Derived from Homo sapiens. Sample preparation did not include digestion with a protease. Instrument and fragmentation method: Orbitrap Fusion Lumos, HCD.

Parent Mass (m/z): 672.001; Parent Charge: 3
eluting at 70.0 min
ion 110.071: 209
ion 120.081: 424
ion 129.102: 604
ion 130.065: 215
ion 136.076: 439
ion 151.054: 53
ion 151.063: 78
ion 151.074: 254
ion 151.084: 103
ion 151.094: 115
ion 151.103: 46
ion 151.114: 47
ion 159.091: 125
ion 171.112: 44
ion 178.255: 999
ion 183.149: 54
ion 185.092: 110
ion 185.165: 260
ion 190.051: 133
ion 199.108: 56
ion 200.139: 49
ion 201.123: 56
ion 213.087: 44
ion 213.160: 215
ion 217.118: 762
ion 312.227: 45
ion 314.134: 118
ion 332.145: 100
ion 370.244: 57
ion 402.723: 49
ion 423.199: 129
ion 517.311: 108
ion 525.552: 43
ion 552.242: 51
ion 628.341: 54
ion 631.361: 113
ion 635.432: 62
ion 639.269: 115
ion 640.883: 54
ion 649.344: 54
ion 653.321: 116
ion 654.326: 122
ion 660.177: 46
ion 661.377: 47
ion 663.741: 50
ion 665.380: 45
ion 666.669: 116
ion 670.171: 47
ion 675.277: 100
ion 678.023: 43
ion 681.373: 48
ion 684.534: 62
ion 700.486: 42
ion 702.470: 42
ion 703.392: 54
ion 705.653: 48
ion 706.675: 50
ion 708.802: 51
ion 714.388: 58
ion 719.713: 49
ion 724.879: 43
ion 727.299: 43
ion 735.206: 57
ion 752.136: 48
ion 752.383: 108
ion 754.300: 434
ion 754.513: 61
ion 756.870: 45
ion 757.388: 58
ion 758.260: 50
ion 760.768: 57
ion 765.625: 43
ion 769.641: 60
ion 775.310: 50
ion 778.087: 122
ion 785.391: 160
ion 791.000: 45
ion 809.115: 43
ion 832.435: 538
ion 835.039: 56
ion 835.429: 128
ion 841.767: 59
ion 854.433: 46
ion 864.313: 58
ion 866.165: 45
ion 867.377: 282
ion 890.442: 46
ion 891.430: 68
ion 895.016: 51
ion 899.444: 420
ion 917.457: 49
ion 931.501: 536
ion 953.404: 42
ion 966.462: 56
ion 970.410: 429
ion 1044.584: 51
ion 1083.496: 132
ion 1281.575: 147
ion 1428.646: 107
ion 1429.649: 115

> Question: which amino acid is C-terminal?
It is threonine (T).

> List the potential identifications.
IGAKFWEVISDEHGIDPT - firm

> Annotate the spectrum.
110.071 immonium H | 120.081 immonium F | 159.091 immonium W | 171.112 b2 | 199.108 y2-H2O | 217.118 y2 | 314.134 y3-H2O | 332.145 y3 | 370.244 b4 | 423.199 int HGID | 517.311 b5 | 703.392 b6 | 756.870 b13^2+ | 785.391 b14^2+ | 832.435 b7 | 890.442 b16-H2O^2+ | 899.444 b16^2+ | 931.501 b8 | 970.410 y9 | 1044.584 b9 | 1083.496 y10